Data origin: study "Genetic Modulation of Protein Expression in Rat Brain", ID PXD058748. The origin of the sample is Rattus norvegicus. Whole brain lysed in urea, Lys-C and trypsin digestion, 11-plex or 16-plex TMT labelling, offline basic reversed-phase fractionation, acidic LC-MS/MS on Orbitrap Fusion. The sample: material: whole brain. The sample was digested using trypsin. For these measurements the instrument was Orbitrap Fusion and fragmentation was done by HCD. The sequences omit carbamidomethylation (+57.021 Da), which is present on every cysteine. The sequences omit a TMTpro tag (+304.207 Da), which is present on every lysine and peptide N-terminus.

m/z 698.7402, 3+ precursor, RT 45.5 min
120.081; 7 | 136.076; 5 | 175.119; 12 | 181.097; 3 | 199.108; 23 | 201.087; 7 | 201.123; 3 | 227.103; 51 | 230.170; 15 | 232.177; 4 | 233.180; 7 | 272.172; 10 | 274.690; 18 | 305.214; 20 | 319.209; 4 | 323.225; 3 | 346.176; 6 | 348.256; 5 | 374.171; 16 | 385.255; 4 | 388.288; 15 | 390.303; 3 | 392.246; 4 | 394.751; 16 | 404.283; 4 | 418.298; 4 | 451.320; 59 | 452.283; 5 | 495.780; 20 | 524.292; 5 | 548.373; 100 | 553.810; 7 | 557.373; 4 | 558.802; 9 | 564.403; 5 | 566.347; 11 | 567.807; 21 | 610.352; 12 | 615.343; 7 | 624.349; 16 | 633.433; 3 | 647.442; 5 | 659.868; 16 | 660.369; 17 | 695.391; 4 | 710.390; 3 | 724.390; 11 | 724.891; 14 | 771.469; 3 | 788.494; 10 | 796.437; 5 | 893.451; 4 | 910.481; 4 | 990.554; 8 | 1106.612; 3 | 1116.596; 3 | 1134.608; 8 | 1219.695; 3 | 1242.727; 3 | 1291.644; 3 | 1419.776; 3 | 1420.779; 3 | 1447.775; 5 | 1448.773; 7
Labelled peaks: 201.087 -> int AE, 201.123 -> int SL, 274.690 -> y2^2+, 305.214 -> cleaved tag, 394.751 -> b4^2+, 451.320 -> y1, 495.780 -> b6^2+, 524.292 -> b7^2+, 548.373 -> y2, 557.373 -> b2-NH3, 558.802 -> b8-H2O^2+, 567.807 -> b8^2+, 610.352 -> y9^2+, 615.343 -> b9-H2O^2+, 624.349 -> b9^2+, 647.442 -> y3, 659.868 -> b10^2+, 660.369 -> b10^2+ isotope, 724.390 -> b11^2+, 724.891 -> b11^2+ isotope, 771.469 -> b4-NH3, 788.494 -> b4, 990.554 -> b6, 1106.612 -> a8, 1116.596 -> b8-H2O, 1134.608 -> b8, 1219.695 -> y9, 1419.776 -> a11, 1420.779 -> a11 isotope, 1447.775 -> b11, 1448.773 -> b11 isotope
Possible sequences: {"RLVDSDGSLAEVPK": 0.98}
Modifications: only the fixed ones
Precursor error: +0.5 ppm
Protein's organism: Rattus norvegicus
Observed mass: 2093.199 Da
Order not shown by the fragments: R1-D4